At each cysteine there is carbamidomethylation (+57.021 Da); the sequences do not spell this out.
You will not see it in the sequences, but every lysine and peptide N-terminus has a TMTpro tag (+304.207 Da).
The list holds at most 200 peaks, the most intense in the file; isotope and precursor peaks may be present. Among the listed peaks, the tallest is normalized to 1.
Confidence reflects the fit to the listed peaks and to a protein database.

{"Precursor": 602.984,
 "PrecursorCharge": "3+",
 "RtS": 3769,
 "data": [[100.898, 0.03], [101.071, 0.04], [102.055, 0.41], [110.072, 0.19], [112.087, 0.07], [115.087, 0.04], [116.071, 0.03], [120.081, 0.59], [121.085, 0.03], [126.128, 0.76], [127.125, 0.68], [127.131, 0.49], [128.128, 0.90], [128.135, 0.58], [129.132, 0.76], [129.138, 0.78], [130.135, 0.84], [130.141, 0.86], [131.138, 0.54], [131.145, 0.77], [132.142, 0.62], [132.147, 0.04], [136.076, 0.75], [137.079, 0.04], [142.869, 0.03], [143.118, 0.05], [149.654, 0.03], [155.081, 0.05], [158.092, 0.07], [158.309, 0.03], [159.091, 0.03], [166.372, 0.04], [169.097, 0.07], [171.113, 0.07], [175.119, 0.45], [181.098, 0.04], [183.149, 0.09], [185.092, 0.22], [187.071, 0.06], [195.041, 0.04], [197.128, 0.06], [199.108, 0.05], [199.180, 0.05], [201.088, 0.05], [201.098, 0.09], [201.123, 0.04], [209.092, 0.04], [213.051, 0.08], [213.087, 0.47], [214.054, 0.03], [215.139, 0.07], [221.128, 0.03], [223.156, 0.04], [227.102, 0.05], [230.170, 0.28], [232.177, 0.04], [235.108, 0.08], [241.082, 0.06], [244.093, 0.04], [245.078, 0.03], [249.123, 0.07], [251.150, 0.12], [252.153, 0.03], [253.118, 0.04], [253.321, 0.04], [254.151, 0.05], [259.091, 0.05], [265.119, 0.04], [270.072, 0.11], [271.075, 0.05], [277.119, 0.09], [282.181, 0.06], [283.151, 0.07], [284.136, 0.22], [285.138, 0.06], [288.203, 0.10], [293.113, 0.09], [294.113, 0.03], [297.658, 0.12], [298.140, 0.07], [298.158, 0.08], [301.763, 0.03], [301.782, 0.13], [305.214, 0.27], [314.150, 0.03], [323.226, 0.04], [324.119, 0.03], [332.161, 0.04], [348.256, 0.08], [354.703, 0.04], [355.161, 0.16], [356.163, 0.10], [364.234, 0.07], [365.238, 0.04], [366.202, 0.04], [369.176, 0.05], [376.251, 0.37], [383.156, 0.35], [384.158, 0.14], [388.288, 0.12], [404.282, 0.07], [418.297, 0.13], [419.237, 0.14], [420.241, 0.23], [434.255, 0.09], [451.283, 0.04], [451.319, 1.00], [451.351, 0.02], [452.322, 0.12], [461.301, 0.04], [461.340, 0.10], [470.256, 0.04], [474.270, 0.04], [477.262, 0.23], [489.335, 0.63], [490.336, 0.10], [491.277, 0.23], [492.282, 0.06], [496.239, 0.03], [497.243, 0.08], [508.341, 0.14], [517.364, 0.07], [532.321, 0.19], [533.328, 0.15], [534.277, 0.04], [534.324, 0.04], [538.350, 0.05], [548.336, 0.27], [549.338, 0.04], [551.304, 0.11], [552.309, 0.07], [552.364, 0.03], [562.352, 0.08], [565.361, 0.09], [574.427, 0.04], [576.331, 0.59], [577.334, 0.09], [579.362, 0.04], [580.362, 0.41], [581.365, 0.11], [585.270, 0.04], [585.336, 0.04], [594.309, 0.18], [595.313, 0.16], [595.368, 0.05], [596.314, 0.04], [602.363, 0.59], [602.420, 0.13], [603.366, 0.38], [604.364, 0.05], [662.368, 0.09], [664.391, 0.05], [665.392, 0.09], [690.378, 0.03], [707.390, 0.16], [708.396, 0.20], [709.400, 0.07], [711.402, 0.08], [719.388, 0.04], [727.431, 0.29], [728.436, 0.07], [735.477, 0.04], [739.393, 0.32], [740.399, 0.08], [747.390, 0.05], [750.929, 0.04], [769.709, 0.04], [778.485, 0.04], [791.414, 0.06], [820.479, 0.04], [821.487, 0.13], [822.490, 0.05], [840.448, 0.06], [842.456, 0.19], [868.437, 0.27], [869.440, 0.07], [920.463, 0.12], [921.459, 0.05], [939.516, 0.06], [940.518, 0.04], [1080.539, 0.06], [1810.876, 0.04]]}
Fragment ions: 451.319 y1 +K, 580.362 y2 +E, 727.431 y3 +F, 842.456 y4 +D, 939.516 y5 +P, 470.256 y5++, 420.241 b1 +D, 477.262 b2 +G, 576.331 b3 +V, 739.393 b4 +Y, 868.437 b5 +E, 562.352 y2-H2O, 548.336 a3, 711.402 a4, 102.055 imm(E), 120.081 imm(F), 136.076 imm(Y), 305.214 whole tag, 126.128 reporter ion, 127.125 reporter ion, 127.131 reporter ion, 128.128 reporter ion, 128.135 reporter ion, 129.132 reporter ion, 129.138 reporter ion, 130.135 reporter ion, 130.141 reporter ion, 131.138 reporter ion, 131.145 reporter ion, 132.142 reporter ion, 132.147 reporter ion, 121.085 imm(F) M+1, 137.079 imm(Y) M+1, 452.322 y1 M+1, 549.338 a3 M+1, 577.334 b3 M+1, 581.365 y2 M+1, 728.436 y3 M+1, 740.399 b4 M+1, 869.440 b5 M+1, 940.518 y5 M+1
Peptide matches:
1. DGVYEPDFEK (almost certain)
Mods: only the fixed ones
Chemical formula: C70[13C]14H125N13[15N]4O26
Bond coverage: 9 of 9
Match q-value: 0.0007
Order not shown by the fragments: none

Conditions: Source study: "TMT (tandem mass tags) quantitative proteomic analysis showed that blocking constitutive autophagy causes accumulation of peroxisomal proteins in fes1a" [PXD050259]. The analysed material came from Arabidopsis thaliana. Conditions of this sample: material: seedlings; medium: MS solid medium. enzyme=trypsin. How were the spectra acquired? On Q Exactive HF, using HCD.